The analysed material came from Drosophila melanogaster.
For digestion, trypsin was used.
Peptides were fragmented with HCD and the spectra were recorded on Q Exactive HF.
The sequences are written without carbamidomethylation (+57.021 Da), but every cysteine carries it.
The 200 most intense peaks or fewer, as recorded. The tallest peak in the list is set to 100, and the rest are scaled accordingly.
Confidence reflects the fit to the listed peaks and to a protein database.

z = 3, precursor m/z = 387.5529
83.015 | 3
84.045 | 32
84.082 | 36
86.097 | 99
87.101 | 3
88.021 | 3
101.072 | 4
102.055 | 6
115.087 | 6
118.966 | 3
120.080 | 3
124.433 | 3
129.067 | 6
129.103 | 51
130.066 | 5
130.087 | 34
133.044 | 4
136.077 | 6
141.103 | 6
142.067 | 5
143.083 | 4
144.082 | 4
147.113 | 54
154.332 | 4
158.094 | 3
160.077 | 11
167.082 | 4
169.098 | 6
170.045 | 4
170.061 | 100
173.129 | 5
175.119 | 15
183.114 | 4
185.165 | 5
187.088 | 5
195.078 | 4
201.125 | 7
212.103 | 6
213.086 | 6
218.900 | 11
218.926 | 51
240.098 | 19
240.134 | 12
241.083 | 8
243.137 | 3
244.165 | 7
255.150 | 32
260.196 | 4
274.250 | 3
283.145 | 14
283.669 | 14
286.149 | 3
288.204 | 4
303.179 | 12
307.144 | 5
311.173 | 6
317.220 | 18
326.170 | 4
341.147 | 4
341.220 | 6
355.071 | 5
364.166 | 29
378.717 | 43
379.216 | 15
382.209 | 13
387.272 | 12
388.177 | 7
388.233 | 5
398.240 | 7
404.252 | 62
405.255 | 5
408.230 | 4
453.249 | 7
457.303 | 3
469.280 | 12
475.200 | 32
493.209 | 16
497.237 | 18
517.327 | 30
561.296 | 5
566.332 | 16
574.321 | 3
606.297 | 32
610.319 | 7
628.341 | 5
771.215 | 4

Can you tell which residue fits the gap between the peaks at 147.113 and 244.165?
The spacing of 97.052 matches proline (P), whose residue mass is 97.053.

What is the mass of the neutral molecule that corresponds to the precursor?
Neutral mass = 3 × (m/z − 1.00728) = 1159.637 Da.

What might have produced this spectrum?
* AAPAAAAAPAGPPK, 0.99

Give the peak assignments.
y1 at 147.113, y2 at 244.165, y3 at 341.220, y4 at 398.240, y5 at 469.280, y6 at 566.332, y6(2+) at 283.669, b2 at 143.083, b3 at 240.134, b4 at 311.173, b5 at 382.209, b6 at 453.249, y1-H2O at 129.103, y1-NH3 at 130.087, a2 at 115.087, Imm-K-NH3 at 84.082

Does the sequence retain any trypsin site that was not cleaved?
No missed cleavages.